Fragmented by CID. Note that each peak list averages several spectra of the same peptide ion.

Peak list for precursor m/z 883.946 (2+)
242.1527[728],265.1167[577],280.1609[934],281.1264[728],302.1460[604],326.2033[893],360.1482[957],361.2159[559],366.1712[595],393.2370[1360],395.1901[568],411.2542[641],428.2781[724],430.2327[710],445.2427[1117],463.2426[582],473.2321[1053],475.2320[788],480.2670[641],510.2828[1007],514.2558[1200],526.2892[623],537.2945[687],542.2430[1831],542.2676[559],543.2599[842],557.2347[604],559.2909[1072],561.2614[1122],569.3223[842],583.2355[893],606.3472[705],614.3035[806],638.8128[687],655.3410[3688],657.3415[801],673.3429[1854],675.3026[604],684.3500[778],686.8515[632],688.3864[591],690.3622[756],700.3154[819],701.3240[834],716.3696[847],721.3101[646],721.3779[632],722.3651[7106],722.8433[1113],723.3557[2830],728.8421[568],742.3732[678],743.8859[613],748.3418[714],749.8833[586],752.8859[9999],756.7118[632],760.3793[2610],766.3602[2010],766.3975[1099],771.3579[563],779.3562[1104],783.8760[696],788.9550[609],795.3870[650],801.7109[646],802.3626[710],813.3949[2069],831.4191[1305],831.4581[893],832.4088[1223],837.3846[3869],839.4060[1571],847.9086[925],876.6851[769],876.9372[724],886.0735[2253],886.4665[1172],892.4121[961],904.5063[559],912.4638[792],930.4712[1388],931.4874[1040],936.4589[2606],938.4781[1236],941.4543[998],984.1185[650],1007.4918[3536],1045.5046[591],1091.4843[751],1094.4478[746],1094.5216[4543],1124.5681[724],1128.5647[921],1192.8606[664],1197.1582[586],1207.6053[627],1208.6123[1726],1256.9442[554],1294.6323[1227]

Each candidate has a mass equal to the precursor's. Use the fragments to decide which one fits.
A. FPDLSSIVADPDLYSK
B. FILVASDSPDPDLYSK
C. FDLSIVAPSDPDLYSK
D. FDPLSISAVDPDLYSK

D
Matches (b and y ions) = 11 for A, 5 for B, 6 for C and 16 for D.

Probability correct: 99%
Interpreted peaks: y4 = 510.2828 | y6 = 722.3651 | y7 = 837.3846 | y8 = 936.4589 | y9 = 1007.4918 | y10 = 1094.5216 | y11 = 1207.6053 | y12 = 1294.6323 | y14++ = 752.8859 | b3 = 360.1482 | b4 = 473.2321 | b6 = 673.3429 | b7 = 760.3793 | b8 = 831.4191 | b9 = 930.4712 | b10 = 1045.5046 | y12-H2O++ = 638.8128 | y14-H2O++ = 743.8859 | b5-H2O = 542.2430 | b6-H2O = 655.3410 | b7-H2O = 742.3732 | b8-H2O = 813.3949 | b9-H2O = 912.4638 | a4 = 445.2427 | int. PLSI = 411.2542 | int. PLSISA = 569.3223 | b8 13C = 832.4088 | b9 13C = 931.4874